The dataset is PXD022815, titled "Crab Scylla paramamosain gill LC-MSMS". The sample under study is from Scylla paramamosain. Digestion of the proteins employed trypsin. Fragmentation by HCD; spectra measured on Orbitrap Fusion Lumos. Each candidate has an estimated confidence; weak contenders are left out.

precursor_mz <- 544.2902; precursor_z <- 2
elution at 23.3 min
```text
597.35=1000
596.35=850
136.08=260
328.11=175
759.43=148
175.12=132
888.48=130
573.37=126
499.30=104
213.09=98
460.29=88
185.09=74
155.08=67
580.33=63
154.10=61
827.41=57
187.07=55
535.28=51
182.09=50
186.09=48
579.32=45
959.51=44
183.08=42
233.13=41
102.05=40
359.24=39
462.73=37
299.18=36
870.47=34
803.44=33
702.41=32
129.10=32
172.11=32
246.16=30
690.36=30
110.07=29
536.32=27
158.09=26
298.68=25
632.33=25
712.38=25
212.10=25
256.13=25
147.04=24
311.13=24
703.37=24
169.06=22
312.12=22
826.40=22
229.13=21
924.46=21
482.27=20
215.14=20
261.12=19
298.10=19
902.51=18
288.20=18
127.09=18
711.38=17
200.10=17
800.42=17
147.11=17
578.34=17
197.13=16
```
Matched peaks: y(1) +R (175.12), y(2) +A (246.16), y(3) +L (359.24), y(4) +T (460.29), y(5) +L (573.37), y(6) +E (702.41), y(7) +G (759.43), y(8) +E (888.48), y(9) +A (959.51), b(2) +QA (200.10), y(1)-NH3 (158.09), y(2)-NH3 (229.13), y(8)-H2O (870.47), b(2)-H2O (182.09), b(2)-NH3 (183.08), b(3)-H2O (311.13), b(3)-NH3 (312.12), a(2) (172.11), prec-H2O²⁺ (535.28), Imm-E (102.05)
Top hit: QAEGELTLAR
Probability correct: 99%
Other candidates: none found
Modified residues: none
Calculated mass: 1086.5669 Da
Precursor error: -1.0 ppm
Explained intensity: 23%
Bonds covered: 9 of 9
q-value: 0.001
Residues whose order the peaks leave open: none